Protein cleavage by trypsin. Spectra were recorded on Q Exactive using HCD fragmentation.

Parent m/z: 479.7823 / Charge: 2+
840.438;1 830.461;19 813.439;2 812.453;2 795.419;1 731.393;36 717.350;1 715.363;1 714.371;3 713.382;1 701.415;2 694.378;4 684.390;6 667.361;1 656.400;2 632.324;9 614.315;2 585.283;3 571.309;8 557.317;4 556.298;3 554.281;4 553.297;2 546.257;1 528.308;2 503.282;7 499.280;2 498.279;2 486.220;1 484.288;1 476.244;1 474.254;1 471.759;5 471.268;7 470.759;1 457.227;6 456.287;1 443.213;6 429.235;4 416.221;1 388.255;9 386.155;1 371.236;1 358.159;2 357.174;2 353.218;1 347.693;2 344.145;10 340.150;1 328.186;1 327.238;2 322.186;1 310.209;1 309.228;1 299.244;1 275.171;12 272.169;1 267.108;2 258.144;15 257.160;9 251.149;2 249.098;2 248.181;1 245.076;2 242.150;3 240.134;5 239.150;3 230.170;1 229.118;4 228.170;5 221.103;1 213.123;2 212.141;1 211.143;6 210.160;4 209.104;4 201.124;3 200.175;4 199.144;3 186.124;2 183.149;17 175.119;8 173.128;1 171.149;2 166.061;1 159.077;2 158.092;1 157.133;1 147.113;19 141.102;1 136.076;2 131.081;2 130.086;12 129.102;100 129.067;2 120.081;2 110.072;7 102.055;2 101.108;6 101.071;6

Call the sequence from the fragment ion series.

Given a precursor m/z of 479.7823 and a charge of 2+, the neutral mass equals 957.550 Da.

The y ions, taken from the C-terminus, build up from water plus a proton (19.018):
y1 147.113: +128.095 = K
y 503.282: +356.169 = an open gap
y 632.324: +129.042 = E
y 731.393: +99.069 = V
y 830.461: +99.068 = V
From the last y ion up to MH+: 128.10 = K

With a proton (1.007) as the starting point, the b ladder from the N-terminus reads:
b2 228.170: +227.163 = a gap (could be K + V, in either order)
b3 327.238: +99.068 = V
b 812.453: +485.215 = an open gap
Step from the last b ion to MH+ less water: 128.09 = K

Partial sequence: KVVE[356.169]K.

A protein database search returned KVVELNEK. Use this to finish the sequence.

356.169: LNE, 356.170 by calculation
Total: 957.549 Da calculated, 957.550 Da from the precursor.

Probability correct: 99%
Fragment matches:
101.108 a1
102.055 imm(E)
129.102 y1-H2O
130.086 y1-NH3
147.113 y1
200.175 a2
210.160 b2-H2O
211.143 b2-NH3
228.170 b2
258.144 y2-H2O
299.244 a3
309.228 b3-H2O
310.209 b3-NH3
327.238 b3
328.186 VVE internal
357.174 ELN internal
471.268 parent-NH3^2
486.220 ELNE internal
503.282 y4
614.315 y5-H2O
632.324 y5
713.382 y6-H2O
714.371 y6-NH3
731.393 y6
795.419 b7-NH3
812.453 b7
813.439 y7-NH3
830.461 y7